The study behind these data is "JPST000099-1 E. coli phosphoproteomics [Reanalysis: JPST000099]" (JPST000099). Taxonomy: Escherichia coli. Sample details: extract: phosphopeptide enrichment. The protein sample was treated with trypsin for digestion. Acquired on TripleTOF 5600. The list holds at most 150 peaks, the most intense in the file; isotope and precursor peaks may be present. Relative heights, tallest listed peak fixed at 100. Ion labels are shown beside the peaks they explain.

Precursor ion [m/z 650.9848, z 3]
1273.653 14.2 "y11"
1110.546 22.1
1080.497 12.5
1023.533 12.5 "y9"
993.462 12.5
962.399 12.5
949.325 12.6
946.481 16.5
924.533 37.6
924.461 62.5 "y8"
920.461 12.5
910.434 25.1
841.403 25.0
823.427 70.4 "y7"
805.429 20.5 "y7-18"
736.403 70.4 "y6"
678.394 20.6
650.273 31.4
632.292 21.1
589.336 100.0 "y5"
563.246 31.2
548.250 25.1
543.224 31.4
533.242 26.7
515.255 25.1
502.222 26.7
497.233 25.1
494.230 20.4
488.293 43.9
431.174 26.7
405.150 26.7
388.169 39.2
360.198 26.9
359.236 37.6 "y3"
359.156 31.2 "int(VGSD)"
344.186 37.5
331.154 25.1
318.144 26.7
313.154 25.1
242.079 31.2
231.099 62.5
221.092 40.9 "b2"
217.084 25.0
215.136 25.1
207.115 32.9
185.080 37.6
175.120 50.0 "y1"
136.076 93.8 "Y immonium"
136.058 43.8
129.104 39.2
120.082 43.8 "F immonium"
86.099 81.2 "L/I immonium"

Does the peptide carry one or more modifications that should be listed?
The answer is no.

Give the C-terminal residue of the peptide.
R = arginine.

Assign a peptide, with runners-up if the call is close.
YGVGSDVYSVTSFTELAR (confidence 0.99)

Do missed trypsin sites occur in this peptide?
None.

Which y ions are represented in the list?
y1, y3, y5, y6, y7, y8, y9 and y11.

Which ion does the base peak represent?
That peak, m/z 589.336, is y5: the last 5 residues (TELAR), charge 1+.